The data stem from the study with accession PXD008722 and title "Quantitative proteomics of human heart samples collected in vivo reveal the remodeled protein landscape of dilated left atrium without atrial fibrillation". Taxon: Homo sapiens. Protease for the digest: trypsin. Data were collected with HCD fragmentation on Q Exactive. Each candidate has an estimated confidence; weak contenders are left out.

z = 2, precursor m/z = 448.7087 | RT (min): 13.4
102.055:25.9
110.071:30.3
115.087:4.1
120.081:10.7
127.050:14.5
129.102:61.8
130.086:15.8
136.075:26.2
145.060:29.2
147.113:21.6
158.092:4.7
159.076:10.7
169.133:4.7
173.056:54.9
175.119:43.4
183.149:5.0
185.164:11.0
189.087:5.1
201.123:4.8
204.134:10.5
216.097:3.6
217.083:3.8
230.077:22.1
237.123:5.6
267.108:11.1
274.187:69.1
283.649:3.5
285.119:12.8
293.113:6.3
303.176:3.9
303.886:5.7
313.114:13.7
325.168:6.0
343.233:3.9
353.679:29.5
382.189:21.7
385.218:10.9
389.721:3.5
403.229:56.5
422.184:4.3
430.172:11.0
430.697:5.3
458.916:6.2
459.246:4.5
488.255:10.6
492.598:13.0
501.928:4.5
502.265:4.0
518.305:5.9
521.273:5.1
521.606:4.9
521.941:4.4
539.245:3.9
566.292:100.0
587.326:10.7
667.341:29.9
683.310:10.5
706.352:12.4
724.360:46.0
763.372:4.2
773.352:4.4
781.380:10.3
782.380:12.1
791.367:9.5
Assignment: DGGTYEVR
Reliability: 0.99
Formula: C37H57N11O15; Theoretical neutral mass: 895.4036 Da; Bond coverage: 7 of 7; From protein: Obscurin (OBSCN, Q5VST9); Residues: 178-185; Taxon: Homo sapiens
Annotation: 566.292 = y4, 274.187 = y2, 403.229 = y3, 173.056 = b2, 724.360 = y6, 175.119 = y1, 667.341 = y5, 353.679 = y6-H2O^2, 145.060 = a2, 136.075 = imm(Y), 102.055 = imm(E), 230.077 = b3, 382.189 = y7-H2O^2, 313.114 = b4-H2O, 706.352 = y6-H2O, 385.218 = y3-H2O, 159.076 = internal GT, 781.380 = y7, 293.113 = internal YE, 325.168 = y5-H2O^2, 158.092 = y1-NH3, 763.372 = y7-H2O, 216.097 = internal GGT, 283.649 = y4^2